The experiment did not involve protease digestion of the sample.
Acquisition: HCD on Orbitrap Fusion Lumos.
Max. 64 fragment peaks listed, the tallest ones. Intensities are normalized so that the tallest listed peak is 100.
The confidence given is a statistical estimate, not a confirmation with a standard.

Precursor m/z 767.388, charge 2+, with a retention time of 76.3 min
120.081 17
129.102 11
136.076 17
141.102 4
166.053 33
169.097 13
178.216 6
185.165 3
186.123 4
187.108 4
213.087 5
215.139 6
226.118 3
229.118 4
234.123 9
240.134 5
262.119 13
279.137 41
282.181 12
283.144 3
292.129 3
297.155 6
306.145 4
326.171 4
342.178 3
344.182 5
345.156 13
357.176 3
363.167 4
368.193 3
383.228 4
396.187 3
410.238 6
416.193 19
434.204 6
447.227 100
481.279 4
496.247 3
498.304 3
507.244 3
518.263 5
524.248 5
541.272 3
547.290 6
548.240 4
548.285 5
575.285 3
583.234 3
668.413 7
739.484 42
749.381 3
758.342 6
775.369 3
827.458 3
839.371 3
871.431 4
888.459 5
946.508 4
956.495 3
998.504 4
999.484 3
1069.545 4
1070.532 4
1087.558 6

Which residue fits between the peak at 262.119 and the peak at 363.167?
A difference of 101.048 is observed; it matches threonine (T), residue mass 101.048.

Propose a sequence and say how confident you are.
1. NFTAIGGNLAGAPALM[+15.9949], 0.99

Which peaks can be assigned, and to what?
166.053	y1 +M[+15.9949]
279.137	y2 +L
447.227	y4 +PA
518.263	y5 +A
575.285	y6 +G
262.119	b2 +NF
363.167	b3 +T
434.204	b4 +A
547.290	b5 +I
775.369	b8 +GGN
888.459	b9 +L
1087.558	b12 +AGA
215.139	y2-CH4SO
383.228	y4-CH4SO
345.156	b3-H2O
416.193	b4-H2O
758.342	b8-NH3
871.431	b9-NH3
998.504	b11-H2O
999.484	b11-NH3
1069.545	b12-H2O
1070.532	b12-NH3
234.123	a2
141.102	int. AP-CO
169.097	int. AP
226.118	int. GAP
240.134	int. APA
282.181	int. PAL
297.155	int. AGAP
342.178	int. IGGN
120.081	Imm-F

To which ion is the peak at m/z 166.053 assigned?
The peak at m/z 166.053 belongs to y1, i.e. the last residue (M), charge 1+.

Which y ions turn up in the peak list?
y1, y2, y4, y5 and y6.

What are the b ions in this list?
b2, b3, b4, b5, b8, b9 and b12.

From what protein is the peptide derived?
Delta-1-pyrroline-5-carboxylate dehydrogenase, mitochondrial (ALDH4A1, P30038), residues 211 to 226.